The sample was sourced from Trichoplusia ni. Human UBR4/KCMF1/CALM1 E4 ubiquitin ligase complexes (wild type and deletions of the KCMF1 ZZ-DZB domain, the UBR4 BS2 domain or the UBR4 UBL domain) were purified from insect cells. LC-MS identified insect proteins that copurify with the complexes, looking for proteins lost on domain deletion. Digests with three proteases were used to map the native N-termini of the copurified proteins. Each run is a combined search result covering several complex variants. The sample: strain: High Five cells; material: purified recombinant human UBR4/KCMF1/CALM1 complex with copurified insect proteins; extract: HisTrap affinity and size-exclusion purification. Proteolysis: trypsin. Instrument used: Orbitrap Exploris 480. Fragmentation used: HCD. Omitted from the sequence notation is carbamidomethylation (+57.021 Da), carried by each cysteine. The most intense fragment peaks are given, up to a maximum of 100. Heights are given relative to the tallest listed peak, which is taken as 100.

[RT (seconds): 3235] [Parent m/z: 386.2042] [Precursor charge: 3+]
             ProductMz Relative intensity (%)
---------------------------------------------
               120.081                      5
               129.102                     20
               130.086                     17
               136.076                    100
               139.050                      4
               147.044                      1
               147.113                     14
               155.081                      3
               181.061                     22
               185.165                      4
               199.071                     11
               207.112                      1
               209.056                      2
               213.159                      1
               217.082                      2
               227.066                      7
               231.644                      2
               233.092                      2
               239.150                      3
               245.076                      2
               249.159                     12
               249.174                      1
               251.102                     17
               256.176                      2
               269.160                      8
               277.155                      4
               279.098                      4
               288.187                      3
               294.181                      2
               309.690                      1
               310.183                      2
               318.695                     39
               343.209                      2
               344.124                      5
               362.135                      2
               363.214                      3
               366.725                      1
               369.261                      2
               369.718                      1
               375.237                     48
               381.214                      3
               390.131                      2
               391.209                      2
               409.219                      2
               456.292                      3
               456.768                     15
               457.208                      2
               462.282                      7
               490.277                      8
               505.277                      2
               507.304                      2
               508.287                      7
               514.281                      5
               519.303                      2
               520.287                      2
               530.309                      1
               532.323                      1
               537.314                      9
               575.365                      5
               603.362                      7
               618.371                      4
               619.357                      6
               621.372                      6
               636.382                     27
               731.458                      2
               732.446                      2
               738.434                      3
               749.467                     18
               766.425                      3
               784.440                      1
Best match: EDYLVRSFK
Match confidence: 99%
Elemental formula: C53H81N13O16
Mass error: -1.4 ppm
Explained intensity: 77%
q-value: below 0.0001
Source protein: AT-rich interactive domain-containing protein 4A isoform X2 (LOC113504862, A0A7E5WQX1)
Position in protein: 205-213
Protein's organism: Trichoplusia ni
Neutral mass: 1155.591 Da
Identified fragments: 120.081 imm(F) | 129.102 y(1)-H2O | 130.086 y(1)-NH3 | 136.076 imm(Y) | 147.113 y(1) | 185.165 LV-CO internal | 213.159 LV internal | 217.082 a(2) | 227.066 b(2)-H2O | 245.076 b(2) | 251.102 DY-CO internal | 256.176 VR internal | 269.160 y(4)++ | 277.155 y(2)-NH3 | 279.098 DY internal | 294.181 y(2) | 309.690 y(5)-H2O++ | 310.183 y(5)-NH3++ | 318.695 y(5)++ | 343.209 VRS internal | 366.725 y(6)-NH3++ | 369.261 LVR internal | 375.237 y(6)++ | 381.214 y(3) | 390.131 b(3)-H2O | 391.209 RSF internal | 456.292 LVRS internal | 456.768 y(7)++ | 490.277 VRSF internal | 505.277 y(8)-H2O++ | 514.281 y(8)++ | 519.303 y(4)-H2O | 520.287 y(4)-NH3 | 532.323 YLVR internal | 537.314 y(4) | 618.371 y(5)-H2O | 619.357 y(5)-NH3 | 636.382 y(5) | 731.458 y(6)-H2O | 732.446 y(6)-NH3 | 749.467 y(6)